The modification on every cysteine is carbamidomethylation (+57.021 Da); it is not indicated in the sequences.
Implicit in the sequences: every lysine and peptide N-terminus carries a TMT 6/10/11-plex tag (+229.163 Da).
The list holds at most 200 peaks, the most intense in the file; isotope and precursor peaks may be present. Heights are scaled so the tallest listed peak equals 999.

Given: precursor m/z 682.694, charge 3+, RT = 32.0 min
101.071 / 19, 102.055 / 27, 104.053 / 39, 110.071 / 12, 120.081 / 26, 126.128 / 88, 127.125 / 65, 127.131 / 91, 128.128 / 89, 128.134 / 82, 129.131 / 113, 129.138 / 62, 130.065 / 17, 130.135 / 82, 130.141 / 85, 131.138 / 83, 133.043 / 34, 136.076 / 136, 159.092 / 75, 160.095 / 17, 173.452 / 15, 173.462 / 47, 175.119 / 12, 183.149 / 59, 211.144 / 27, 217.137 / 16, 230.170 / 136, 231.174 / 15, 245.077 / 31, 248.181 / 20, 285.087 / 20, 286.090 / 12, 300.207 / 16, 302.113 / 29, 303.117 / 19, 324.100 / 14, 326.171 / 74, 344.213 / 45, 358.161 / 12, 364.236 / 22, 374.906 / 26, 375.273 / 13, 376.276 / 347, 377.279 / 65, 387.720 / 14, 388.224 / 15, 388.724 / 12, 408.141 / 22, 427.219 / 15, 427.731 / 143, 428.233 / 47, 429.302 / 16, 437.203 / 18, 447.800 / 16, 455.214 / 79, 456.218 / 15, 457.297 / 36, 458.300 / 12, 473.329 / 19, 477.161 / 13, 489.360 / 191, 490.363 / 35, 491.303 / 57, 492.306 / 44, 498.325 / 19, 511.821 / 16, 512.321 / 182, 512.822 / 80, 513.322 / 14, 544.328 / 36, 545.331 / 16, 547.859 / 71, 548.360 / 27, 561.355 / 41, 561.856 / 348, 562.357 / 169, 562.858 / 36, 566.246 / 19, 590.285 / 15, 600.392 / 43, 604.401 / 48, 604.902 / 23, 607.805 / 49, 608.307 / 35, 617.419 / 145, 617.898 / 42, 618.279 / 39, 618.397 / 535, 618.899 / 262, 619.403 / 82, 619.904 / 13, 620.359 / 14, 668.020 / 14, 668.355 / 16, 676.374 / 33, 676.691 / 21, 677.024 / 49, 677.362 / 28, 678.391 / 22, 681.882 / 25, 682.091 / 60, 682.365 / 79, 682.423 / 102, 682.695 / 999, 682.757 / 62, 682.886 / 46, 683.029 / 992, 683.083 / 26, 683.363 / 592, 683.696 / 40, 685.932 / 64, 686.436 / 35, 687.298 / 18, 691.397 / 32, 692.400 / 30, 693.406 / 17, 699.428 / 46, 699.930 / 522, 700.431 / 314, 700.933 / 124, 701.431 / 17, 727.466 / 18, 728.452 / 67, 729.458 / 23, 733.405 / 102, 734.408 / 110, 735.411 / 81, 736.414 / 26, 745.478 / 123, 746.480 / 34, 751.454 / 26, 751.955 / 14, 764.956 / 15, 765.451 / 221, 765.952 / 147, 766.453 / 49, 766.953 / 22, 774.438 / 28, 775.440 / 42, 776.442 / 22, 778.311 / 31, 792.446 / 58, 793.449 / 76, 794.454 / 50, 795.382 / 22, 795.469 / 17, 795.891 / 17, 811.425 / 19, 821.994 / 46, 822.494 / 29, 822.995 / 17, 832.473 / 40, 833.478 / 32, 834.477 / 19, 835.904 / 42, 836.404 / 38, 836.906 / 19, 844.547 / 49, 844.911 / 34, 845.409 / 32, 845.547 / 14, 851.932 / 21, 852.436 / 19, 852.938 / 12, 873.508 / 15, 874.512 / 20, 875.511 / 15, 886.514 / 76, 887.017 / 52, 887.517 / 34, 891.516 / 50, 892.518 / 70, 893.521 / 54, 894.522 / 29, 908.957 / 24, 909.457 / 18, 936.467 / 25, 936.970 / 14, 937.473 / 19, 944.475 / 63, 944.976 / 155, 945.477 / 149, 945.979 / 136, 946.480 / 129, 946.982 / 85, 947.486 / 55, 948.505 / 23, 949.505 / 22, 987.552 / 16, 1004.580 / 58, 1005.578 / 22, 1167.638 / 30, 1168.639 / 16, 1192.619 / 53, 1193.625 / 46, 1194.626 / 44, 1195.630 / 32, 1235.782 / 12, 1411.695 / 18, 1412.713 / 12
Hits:
#1 NISFTVWDVGGQDK + a sodium ion in place of a proton (+21.982 Da) (site open) | fairly confident
Annotated peaks: 376.28 y1, 491.30 y2, 733.41 y5, 832.47 y6, 851.93 y13^2+, 344.21 b1, 457.30 b2, 544.33 b3, 691.40 b4, 792.45 b5, 891.52 b6, 774.44 b5-H2O, 873.51 b6-H2O, 429.30 a2, 676.69 parent-H2O^3+, 677.02 parent-NH3^3+, 682.70 parent^3+, 101.07 Imm-Q, 120.08 Imm-F, 159.09 Imm-W, 230.17 whole tag, 126.13 reporter ion, 127.13 reporter ion, 127.13 reporter ion, 128.13 reporter ion, 128.13 reporter ion, 129.13 reporter ion, 129.14 reporter ion, 130.14 reporter ion, 130.14 reporter ion, 131.14 reporter ion, 160.10 Imm-W isotope, 231.17 whole tag isotope, 377.28 y1 isotope, 458.30 b2 isotope, 545.33 b3 isotope, 677.36 parent-NH3^3+ isotope, 683.03 parent^3+ isotope, 683.36 parent^3+ 2nd isotope, 683.70 parent^3+ 3rd isotope, 833.48 y6 isotope, 834.48 y6 2nd isotope, 852.44 y13^2+ isotope, 852.94 y13^2+ 2nd isotope

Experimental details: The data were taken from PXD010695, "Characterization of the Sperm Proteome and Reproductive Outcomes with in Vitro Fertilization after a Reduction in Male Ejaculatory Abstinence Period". Source organism: Homo sapiens. Recorded for this sample: material: sperm from semen; clinical group: normal. Protease used: trypsin. How were the spectra acquired? On Orbitrap Fusion, using HCD.